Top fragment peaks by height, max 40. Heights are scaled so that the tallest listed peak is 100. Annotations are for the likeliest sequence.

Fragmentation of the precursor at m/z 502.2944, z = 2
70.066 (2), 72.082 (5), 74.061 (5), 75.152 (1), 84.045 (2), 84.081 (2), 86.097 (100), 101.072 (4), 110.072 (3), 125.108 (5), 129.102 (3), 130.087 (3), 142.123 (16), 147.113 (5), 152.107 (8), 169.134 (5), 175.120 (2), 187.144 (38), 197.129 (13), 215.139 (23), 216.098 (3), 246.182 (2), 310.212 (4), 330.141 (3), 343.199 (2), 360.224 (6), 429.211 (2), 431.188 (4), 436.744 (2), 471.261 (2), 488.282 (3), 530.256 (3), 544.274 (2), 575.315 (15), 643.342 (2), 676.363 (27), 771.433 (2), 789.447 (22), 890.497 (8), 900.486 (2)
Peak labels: 147.11 = y1 +K; 246.18 = y2 +V; 360.22 = y3 +N; 488.28 = y4 +Q; 575.32 = y5 +S; 676.36 = y6 +T; 789.45 = y7 +L; 890.50 = y8 +T; 215.14 = b2 +LT; 129.10 = y1-H2O; 130.09 = y1-NH3; 343.20 = y3-NH3; 471.26 = y4-NH3; 771.43 = y7-H2O; 436.74 = y8-H2O²⁺; 197.13 = b2-H2O; 310.21 = b3-H2O; 187.14 = a2; 216.10 = SQ internal; 330.14 = SQN internal; 429.21 = SQNV internal; 431.19 = TSQN internal; 72.08 = Imm-V; 74.06 = Imm-T; 84.05 = Imm-Q-NH3; 84.08 = Imm-K-NH3; 86.10 = Imm-L/I; 101.07 = Imm-Q
Proposed sequence: LTLTSQNVK
Probability: 0.99
Modified residues: none
Calculated mass: 1002.5710 Da
Mass error: +3.3 ppm
Precursor neutral mass: 1002.574 Da

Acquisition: Protease for the digest: trypsin. Fragmentation mode: HCD.